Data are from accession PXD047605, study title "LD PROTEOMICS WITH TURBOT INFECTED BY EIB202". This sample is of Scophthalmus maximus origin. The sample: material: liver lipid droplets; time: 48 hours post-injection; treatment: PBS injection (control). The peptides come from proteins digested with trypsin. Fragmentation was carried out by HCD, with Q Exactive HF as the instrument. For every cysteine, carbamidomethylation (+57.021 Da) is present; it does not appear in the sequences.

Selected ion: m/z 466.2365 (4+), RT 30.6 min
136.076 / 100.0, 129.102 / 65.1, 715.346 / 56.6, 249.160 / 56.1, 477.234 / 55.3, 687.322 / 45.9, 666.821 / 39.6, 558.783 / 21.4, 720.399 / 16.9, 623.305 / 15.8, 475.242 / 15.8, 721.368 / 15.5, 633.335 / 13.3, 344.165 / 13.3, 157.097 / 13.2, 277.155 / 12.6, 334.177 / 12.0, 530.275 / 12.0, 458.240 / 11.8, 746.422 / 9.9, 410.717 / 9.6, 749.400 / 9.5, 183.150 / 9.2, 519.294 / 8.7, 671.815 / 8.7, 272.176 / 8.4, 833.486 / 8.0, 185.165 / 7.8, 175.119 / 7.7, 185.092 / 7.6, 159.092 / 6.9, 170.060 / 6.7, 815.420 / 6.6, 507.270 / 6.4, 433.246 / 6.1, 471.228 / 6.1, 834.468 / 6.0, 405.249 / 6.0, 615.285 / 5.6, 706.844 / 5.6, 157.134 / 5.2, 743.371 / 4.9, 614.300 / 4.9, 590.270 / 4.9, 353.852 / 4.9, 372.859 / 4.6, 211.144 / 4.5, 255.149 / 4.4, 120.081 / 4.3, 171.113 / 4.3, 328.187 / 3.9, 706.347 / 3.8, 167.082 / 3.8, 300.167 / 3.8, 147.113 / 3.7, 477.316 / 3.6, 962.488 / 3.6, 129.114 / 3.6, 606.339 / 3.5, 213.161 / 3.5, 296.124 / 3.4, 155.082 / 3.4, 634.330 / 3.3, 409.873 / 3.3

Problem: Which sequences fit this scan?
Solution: YLGVPSEGPFKPDHYR [confident]

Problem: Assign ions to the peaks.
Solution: y1 +R = 175.12, y3 +HY = 475.24, y4 +D = 590.27, y5 +P = 687.32, y5²⁺ = 344.17, y6 +K = 815.42, y7 +F = 962.49, y8²⁺ +P = 530.28, y8³⁺ = 353.85, y9²⁺ +G = 558.78, y9³⁺ = 372.86, y10²⁺ +E = 623.31, y11²⁺ +S = 666.82, y12²⁺ +P = 715.35, y12³⁺ = 477.23, b2 +YL = 277.16, b3 +G = 334.18, b4 +V = 433.25, y10-H2O²⁺ = 614.30, y12-H2O²⁺ = 706.35, a2 = 249.16, a4 = 405.25, internal GV-CO = 129.10, internal GP = 155.08, internal GV = 157.10, internal PS-H2O = 167.08, internal LG = 171.11, internal PS = 185.09, Imm-F = 120.08, Imm-R = 129.11, Imm-Y = 136.08, y12-H2O²⁺ 13C = 706.84

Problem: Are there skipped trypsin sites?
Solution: Missed cleavages: none.

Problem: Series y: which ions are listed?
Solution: y1, y3, y4, y5, y6, y7, y8, y9, y10, y11 and y12.

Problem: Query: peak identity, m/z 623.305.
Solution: m/z 623.305 is identified as y10²⁺, representing the last 10 residues (EGPFKPDHYR), charge 2+.

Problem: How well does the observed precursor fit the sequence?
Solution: The calculated m/z is 466.2362, so the error is +0.5 ppm.